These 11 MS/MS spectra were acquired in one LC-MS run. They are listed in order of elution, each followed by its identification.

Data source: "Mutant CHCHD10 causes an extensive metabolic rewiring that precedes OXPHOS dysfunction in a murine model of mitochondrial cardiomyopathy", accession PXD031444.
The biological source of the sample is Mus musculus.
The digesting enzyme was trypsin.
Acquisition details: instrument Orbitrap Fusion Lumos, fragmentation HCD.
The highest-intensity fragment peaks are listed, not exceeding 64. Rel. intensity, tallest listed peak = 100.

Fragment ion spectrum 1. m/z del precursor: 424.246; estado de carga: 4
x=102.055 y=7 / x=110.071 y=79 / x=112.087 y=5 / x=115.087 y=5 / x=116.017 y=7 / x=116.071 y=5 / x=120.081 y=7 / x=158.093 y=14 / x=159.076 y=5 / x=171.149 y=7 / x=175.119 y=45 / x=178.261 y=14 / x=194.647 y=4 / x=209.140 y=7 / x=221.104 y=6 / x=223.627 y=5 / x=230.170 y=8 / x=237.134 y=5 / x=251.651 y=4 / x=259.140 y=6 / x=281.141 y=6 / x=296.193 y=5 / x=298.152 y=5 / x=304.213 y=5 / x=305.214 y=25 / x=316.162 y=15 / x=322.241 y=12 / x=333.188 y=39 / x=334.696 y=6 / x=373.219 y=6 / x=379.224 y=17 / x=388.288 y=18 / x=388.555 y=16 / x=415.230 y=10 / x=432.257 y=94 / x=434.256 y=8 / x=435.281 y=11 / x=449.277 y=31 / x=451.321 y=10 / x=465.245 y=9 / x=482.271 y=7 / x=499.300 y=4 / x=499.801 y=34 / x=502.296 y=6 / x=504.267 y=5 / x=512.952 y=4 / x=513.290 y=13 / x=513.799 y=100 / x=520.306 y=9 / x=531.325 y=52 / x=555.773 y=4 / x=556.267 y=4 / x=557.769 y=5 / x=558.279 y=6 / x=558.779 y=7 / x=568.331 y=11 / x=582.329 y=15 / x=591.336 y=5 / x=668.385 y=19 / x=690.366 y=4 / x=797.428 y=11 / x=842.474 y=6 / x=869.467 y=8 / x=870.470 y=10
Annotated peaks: 175.119 [y1], 333.188 [y3], 432.257 [y4], 531.325 [y5], 668.385 [y6], 334.696 [y6^2], 797.428 [y7], 465.245 [b1], 449.277 [b2^2], 513.799 [b3^2], 582.329 [b4^2], 388.555 [b4^3], 158.093 [y1-17], 259.140 [y2-17], 316.162 [y3-17], 415.230 [y4-17], 159.076 [internal GT], 209.140 [internal HV-28], 237.134 [internal HV], 102.055 [E immonium], 110.071 [H immonium], 112.087 [R-17 immonium], 305.214 [intact tag]
Candidate: [+304.2071]-C[+57.0215]K[+304.2071]EHVVGTR
ID confidence: 99%
Other possibilities: none
Mods: a TMTpro tag on the N-terminus, carbamidomethylation on C1 and a TMTpro tag on K2; Bonds covered: 7 of 8; Neutral mass: 1692.955 Da

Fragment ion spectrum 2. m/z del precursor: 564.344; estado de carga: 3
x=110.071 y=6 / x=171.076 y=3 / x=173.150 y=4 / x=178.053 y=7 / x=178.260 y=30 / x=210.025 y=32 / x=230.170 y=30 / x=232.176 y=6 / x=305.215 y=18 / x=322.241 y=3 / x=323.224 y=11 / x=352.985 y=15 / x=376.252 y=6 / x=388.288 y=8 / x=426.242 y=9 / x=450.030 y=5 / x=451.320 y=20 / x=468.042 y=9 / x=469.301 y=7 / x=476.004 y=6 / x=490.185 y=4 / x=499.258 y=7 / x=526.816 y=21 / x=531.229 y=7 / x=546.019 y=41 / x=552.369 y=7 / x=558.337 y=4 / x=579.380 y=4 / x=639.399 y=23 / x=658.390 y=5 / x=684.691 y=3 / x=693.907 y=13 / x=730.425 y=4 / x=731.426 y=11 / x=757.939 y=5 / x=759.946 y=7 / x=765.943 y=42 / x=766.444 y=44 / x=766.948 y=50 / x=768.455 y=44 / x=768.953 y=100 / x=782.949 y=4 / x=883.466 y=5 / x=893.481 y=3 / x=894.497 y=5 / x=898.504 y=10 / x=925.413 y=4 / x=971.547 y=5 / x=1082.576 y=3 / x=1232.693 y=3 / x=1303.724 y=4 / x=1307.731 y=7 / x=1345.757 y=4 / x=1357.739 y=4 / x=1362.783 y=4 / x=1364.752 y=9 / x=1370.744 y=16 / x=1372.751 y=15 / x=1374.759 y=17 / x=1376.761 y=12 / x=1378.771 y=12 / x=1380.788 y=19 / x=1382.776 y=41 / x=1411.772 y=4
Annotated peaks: 451.320 [y1], 552.369 [y2], 639.399 [y3], 883.466 [y5], 658.390 [y6^2], 376.252 [b1], 469.301 [b3^2], 526.816 [b4^2], 558.337 [precursor-18^3], 305.215 [intact tag]
Candidate: [+304.2071]-AK[+304.2071]EDSTK[+304.2071]
ID confidence: 90%
Other possibilities: none
Mods: a TMTpro tag on the N-terminus, a TMTpro tag on K2 and a TMTpro tag on K7; Bonds covered: 6 of 6; Neutral mass: 1690.010 Da

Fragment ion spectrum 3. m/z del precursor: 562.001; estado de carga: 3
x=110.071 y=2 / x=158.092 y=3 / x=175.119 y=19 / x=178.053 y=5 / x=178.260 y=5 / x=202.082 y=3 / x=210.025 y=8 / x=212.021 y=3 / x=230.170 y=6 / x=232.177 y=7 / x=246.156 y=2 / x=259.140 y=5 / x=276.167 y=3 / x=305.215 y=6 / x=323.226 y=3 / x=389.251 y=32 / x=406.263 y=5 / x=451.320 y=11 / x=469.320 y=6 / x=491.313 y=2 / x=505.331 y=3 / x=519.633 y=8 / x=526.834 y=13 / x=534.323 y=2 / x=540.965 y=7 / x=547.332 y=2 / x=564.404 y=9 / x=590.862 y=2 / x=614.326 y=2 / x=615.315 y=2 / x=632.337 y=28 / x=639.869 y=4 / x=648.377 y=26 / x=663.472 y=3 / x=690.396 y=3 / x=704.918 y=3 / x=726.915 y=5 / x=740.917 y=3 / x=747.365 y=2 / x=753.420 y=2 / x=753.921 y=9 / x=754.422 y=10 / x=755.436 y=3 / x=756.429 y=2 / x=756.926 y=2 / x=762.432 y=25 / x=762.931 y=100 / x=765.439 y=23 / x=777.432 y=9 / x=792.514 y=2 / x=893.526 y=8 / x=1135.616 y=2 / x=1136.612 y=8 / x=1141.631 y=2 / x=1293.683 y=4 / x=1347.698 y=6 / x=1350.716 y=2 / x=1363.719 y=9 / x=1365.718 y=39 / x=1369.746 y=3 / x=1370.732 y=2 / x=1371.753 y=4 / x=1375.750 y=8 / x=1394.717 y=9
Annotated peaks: 175.119 [y1], 276.167 [y2], 389.251 [y3], 632.337 [y5], 747.365 [y6], 639.869 [y8^2], 406.263 [b1], 505.331 [b2], 469.320 [b3^2], 526.834 [b4^2], 590.862 [b5^2], 648.377 [b6^2], 704.918 [b7^2], 755.436 [b8^2], 158.092 [y1-17], 259.140 [y2-17], 614.326 [y5-18], 615.315 [y5-17], 305.215 [intact tag]
Candidate: [+304.2071]-TVK[+304.2071]DQDITR
ID confidence: 99%
Other possibilities: none
Mods: a TMTpro tag on the N-terminus and a TMTpro tag on K3; Bonds covered: 8 of 8; Neutral mass: 1682.981 Da

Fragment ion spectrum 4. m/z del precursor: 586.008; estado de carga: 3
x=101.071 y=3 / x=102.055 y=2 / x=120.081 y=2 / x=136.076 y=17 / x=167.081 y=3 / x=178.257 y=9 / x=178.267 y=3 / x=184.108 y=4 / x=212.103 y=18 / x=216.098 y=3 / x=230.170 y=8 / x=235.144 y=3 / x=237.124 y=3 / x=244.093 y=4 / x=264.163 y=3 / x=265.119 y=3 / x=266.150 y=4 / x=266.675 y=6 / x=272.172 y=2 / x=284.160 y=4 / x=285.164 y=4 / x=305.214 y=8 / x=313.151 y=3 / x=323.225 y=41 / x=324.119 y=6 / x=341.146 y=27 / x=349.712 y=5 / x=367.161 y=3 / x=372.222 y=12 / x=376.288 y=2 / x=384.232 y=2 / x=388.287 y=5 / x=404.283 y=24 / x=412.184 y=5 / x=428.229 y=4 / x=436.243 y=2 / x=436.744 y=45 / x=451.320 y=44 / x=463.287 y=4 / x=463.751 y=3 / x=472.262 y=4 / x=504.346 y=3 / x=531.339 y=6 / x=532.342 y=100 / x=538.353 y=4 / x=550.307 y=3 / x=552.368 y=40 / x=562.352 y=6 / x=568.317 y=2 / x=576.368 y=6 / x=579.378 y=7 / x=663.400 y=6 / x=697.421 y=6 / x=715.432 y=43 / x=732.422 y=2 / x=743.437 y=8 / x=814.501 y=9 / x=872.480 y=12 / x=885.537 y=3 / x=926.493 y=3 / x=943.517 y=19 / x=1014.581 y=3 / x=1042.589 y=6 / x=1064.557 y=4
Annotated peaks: 451.320 [y1], 579.378 [y2], 463.287 [b2], 576.368 [b3], 663.400 [b4], 1064.557 [b8], 562.352 [y2-17], 732.422 [b5-18], 101.071 [Q immonium], 305.214 [intact tag]
Candidate: [+304.2071]-ASLSSQADLQK[+304.2071]
ID confidence: 90%
Other possibilities: none
Mods: a TMTpro tag on the N-terminus and a TMTpro tag on K11; Bonds covered: 6 of 10; Neutral mass: 1755.002 Da
Likely also present: [+304.2071]-VQPNEAVYTK[+304.2071], charge 3, m/z 586.34; its peaks: 532.342 [b2], 552.368 [y2], 715.432 [y3], 743.437 [b4], 814.501 [y4], 872.480 [b5], 885.537 [y5], 943.517 [b6], 1014.581 [y6], 1042.589 [b7]

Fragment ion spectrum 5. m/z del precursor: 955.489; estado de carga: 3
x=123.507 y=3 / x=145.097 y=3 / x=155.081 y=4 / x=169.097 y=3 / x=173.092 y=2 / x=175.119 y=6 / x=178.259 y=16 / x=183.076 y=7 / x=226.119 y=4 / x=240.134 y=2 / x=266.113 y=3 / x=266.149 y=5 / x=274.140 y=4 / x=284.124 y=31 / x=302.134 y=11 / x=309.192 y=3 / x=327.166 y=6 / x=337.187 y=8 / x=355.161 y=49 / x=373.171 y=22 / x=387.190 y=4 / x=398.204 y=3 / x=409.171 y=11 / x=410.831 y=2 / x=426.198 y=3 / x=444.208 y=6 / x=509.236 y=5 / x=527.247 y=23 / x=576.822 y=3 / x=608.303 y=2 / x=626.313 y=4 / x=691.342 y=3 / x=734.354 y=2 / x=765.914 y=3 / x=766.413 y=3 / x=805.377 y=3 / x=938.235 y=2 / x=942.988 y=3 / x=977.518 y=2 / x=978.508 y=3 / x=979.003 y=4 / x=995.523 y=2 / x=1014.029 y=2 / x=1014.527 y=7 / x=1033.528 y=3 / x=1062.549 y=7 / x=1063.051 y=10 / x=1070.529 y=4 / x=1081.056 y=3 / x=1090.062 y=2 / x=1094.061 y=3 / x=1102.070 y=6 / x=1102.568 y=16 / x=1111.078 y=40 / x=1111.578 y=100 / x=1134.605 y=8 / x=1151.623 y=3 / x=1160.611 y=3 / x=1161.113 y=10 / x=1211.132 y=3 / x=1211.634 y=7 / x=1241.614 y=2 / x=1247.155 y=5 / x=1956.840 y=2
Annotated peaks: 175.119 [y1], 1151.623 [y10], 765.914 [y15^2], 942.988 [y19^2], 978.508 [y20^2], 1014.029 [y21^2], 1062.549 [y22^2], 1111.078 [y23^2], 1160.611 [y24^2], 1211.132 [y25^2], 302.134 [b3], 373.171 [b4], 444.208 [b5], 1134.605 [y10-17], 1102.070 [y23-18^2], 1102.568 [y23-17^2], 183.076 [b2-18], 284.124 [b3-18], 355.161 [b4-18], 426.198 [b5-18], 527.247 [b6-18], 626.313 [b7-18], 173.092 [a2], 274.140 [a3], 155.081 [internal GP], 169.097 [internal PA], 226.119 [internal PAG], 240.134 [internal PAA], 266.149 [internal PPA], 337.187 [internal PPAA], 766.413 [y15^2+i], 979.003 [y20^2+i], 1063.051 [y22^2+i], 1111.578 [y23^2+i], 1211.634 [y25^2+i]
Candidate: [+42.0106]-SATAATVPPAAPAGEGGPPAPPPNLTSNRR
ID confidence: 90%
Other possibilities: none
Mods: acetylation on the N-terminus; Bonds covered: 12 of 29; Neutral mass: 2863.445 Da

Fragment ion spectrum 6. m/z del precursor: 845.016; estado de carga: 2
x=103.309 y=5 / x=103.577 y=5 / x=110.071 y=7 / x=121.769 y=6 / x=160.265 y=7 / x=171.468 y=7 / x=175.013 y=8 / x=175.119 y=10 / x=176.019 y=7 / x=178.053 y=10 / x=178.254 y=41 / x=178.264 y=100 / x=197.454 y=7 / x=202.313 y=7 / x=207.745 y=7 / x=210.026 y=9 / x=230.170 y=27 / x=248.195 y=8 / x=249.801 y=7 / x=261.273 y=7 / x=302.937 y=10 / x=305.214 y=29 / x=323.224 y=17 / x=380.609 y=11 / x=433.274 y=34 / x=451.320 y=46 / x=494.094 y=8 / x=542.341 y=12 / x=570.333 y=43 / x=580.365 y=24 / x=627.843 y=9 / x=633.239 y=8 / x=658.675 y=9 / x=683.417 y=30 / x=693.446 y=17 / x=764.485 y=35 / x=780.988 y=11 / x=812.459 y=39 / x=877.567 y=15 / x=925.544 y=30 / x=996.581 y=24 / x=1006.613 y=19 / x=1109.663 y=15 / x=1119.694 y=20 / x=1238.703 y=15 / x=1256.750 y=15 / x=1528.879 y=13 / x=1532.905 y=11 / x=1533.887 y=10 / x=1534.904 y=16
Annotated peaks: 451.320 [y1], 580.365 [y2], 693.446 [y3], 764.485 [y4], 877.567 [y5], 1006.613 [y6], 1119.694 [y7], 1256.750 [y8], 433.274 [b1], 570.333 [b2], 683.417 [b3], 812.459 [b4], 925.544 [b5], 996.581 [b6], 1109.663 [b7], 1238.703 [b8], 542.341 [a2], 110.071 [H immonium], 305.214 [intact tag]
Candidate: [+304.2071]-QHIELALEK[+304.2071]
ID confidence: 99%
Other possibilities: none
Mods: a TMTpro tag on the N-terminus and a TMTpro tag on K9; Bonds covered: 8 of 8; Neutral mass: 1688.017 Da

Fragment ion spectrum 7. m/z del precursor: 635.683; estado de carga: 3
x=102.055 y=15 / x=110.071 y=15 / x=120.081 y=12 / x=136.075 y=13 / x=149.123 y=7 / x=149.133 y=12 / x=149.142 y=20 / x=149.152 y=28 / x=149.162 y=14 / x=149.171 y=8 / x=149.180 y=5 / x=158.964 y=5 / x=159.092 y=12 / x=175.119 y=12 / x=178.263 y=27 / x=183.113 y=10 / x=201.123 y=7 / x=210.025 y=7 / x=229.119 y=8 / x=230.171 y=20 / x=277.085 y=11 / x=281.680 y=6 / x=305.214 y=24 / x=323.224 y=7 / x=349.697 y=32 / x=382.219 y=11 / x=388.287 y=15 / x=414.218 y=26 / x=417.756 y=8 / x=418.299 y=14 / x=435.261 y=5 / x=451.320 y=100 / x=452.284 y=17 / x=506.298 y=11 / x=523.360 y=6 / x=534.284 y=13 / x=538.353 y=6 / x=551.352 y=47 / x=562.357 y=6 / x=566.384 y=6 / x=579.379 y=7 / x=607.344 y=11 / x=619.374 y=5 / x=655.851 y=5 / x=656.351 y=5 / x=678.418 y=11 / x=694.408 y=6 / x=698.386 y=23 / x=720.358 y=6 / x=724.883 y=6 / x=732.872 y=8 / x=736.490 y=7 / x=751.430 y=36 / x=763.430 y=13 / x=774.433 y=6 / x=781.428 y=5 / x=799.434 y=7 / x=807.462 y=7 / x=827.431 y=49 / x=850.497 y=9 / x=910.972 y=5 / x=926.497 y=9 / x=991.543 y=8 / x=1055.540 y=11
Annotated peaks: 451.320 [y1], 579.379 [y2], 751.430 [y4], 850.497 [y5], 452.284 [b1], 551.352 [b2], 698.386 [b3], 827.431 [b4], 926.497 [b5], 1055.540 [b6], 562.357 [y2-17], 281.680 [y2-17^2], 619.374 [y3-17], 763.430 [b4-64], 991.543 [b6-64], 523.360 [a2], 799.434 [a4], 102.055 [E immonium], 120.081 [F immonium], 305.214 [intact tag]
Candidate: [+304.2071]-FVM[+15.9949]EVEVDGQK[+304.2071]
ID confidence: 99%
Other possibilities: none
Mods: a TMTpro tag on the N-terminus, oxidation on M3 and a TMTpro tag on K11; Bonds covered: 9 of 10; Neutral mass: 1904.027 Da

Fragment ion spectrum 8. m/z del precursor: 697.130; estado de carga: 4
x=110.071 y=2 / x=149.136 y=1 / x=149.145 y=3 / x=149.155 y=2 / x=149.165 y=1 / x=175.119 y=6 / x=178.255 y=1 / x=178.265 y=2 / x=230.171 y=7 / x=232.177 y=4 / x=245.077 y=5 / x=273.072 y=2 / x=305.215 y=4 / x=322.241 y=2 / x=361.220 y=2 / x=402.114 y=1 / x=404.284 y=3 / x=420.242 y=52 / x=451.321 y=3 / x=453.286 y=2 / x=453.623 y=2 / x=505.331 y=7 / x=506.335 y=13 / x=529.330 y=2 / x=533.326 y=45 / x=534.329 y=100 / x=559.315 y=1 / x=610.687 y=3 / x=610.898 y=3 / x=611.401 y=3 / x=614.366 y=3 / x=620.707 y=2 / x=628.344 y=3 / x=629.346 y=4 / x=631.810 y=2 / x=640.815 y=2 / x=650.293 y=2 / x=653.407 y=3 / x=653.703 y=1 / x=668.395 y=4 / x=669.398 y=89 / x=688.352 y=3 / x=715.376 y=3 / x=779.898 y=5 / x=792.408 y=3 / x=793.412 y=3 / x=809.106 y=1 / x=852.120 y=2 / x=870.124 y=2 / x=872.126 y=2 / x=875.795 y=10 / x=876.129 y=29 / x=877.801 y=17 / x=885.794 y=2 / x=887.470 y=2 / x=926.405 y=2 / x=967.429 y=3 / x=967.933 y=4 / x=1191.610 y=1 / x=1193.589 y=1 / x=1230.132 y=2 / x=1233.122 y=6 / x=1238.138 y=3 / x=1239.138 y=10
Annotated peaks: 175.119 [y1], 361.220 [y3], 650.293 [y5], 926.405 [y7], 715.376 [y9^2], 779.898 [y10^2], 1191.610 [y14^2], 404.284 [b1], 614.366 [b5^2], 620.707 [b8^3], 809.106 [b12^3], 305.215 [intact tag]
Candidate: [+304.2071]-VFEK[+304.2071]DEAK[+304.2071]FEC[+57.0215]EVSR
ID confidence: 90%
Other possibilities: none
Mods: a TMTpro tag on the N-terminus, a TMTpro tag on K4, a TMTpro tag on K8 and carbamidomethylation on C11; Bonds covered: 7 of 14; Neutral mass: 2784.491 Da

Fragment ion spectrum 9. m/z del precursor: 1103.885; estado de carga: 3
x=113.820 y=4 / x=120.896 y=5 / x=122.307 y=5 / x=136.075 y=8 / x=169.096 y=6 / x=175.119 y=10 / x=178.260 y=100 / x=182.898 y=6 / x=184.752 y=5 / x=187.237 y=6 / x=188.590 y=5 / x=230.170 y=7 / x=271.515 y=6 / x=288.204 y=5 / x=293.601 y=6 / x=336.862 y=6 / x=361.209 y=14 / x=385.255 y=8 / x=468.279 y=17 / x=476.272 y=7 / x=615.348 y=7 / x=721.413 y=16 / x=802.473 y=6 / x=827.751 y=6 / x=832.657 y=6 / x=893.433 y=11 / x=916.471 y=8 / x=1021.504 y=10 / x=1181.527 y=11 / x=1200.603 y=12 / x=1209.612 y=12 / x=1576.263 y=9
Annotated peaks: 175.119 [y1], 288.204 [y2], 721.413 [y5], 361.209 [y5^2], 468.279 [b1], 615.348 [b2], 893.433 [b4], 1021.504 [b5], 1181.527 [b6], 916.471 [y7-17], 1200.603 [y21-17^2], 136.075 [Y immonium]
Candidate: [+304.2071]-YFYDQC[+57.0215]PAVAGYGPIEQLPDYNRIR
ID confidence: 90%
Other possibilities: none
Mods: a TMTpro tag on the N-terminus and carbamidomethylation on C6; Bonds covered: 8 of 24; Neutral mass: 3308.633 Da

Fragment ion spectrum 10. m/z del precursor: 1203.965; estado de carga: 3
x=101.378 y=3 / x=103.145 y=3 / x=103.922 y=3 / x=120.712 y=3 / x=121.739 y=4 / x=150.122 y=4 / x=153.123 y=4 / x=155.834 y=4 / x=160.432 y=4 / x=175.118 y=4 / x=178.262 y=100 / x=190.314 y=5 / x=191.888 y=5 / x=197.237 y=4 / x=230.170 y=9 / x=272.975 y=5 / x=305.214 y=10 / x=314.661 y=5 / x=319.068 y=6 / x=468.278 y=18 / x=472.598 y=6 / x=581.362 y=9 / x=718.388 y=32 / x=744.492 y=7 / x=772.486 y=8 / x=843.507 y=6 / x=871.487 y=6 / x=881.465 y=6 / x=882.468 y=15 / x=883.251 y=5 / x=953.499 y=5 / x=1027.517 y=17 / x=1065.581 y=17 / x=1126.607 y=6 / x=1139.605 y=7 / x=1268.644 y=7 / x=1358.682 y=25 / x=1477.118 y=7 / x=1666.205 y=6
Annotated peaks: 175.118 [y1], 718.388 [y6], 1027.517 [y9], 1358.682 [y12], 1065.581 [y16^2], 468.278 [b1], 581.362 [b2], 882.468 [b4], 953.499 [b5], 1139.605 [b7], 1268.644 [b8], 1126.607 [b14^2], 772.486 [internal PEK[+304.2071]I], 871.487 [internal PDPEK[+304.2071]], 305.214 [intact tag]
Candidate: [+304.2071]-YLWDASVEPDPEK[+304.2071]IPSFPPDLGFPER
ID confidence: 90%
Other possibilities: none
Mods: a TMTpro tag on the N-terminus and a TMTpro tag on K13; Bonds covered: 11 of 25; Neutral mass: 3608.873 Da

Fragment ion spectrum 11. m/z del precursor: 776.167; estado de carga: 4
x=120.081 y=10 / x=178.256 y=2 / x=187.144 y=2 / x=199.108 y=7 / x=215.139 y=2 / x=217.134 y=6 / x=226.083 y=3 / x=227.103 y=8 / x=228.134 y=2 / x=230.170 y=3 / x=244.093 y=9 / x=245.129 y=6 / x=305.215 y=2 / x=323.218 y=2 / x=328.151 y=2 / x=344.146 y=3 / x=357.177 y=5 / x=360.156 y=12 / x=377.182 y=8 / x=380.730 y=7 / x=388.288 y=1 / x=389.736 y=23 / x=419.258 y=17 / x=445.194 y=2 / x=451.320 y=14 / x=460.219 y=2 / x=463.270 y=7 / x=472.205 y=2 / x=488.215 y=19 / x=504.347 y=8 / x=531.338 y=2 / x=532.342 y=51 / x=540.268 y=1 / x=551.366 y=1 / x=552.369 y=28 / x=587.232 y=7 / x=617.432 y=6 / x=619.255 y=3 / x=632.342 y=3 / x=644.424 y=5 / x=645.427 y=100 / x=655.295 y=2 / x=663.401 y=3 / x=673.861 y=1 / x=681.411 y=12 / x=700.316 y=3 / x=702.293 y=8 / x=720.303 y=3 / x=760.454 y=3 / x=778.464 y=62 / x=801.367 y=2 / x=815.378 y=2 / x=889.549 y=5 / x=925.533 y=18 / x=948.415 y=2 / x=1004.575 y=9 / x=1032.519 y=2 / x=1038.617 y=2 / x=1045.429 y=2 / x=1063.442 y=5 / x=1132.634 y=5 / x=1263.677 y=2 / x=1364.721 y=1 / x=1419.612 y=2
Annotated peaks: 451.320 [y1], 552.369 [y2], 681.411 [y3], 778.464 [y4], 389.736 [y4^2], 925.533 [y5], 463.270 [y5^2], 1038.617 [y6], 419.258 [b1], 532.342 [b2], 645.427 [b3], 889.549 [b5], 1004.575 [b6], 1132.634 [b7], 1263.677 [b8], 1364.721 [b9], 663.401 [y3-18], 760.454 [y4-18], 380.730 [y4-18^2], 504.347 [a2], 617.432 [a3], 187.144 [internal TI-28], 199.108 [internal PE-28], 215.139 [internal TI], 217.134 [internal PF-28], 227.103 [internal PE], 228.134 [internal LN], 244.093 [internal DQ], 245.129 [internal PF], 328.151 [internal PET], 344.146 [internal IDD], 357.177 [internal LNE], 360.156 [internal PFD], 445.194 [internal TIDD], 472.205 [internal DLNE], 488.215 [internal PFDQ], 619.255 [internal PFDQM], 720.303 [internal PFDQMT], 120.081 [F immonium], 305.215 [intact tag]
Candidate: [+304.2071]-NIIPFDQMTIDDLNEIFPETK[+304.2071]
ID confidence: 99%
Other possibilities: none
Mods: a TMTpro tag on the N-terminus and a TMTpro tag on K21; Bonds covered: 14 of 20; Neutral mass: 3100.639 Da